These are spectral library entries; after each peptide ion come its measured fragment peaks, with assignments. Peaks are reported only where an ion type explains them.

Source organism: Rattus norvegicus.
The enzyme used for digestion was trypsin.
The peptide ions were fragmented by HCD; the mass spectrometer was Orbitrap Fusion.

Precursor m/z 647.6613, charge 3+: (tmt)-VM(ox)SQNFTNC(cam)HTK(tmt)
120.080:43 [imm. F]
216.098:6 [SQ internal]
230.170:62 [tag ion]
298.097:10 [C(cam)H internal]
298.690:15 [y3-18^2+]
301.243:53 [a1]
307.695:11 [y3^2+]
329.238:27 [b1]
376.276:56 [y1]
378.705:6 [y4-18^2+]
387.710:5 [y4^2+]
412.276:15 [b2-64]
459.313:9 [y2-18]
476.274:18 [b2]
477.323:100 [y2]
499.308:13 [b3-64]
563.306:8 [b3]
596.372:10 [y3-18]
614.382:35 [y3]
627.366:24 [b4-64]
691.364:15 [b4]
741.409:46 [b5-64]
774.412:15 [y4]
805.407:26 [b5]
888.462:18 [y5]
989.510:14 [y6]
1103.566:7 [b8-64]
Confidence: confident, 99%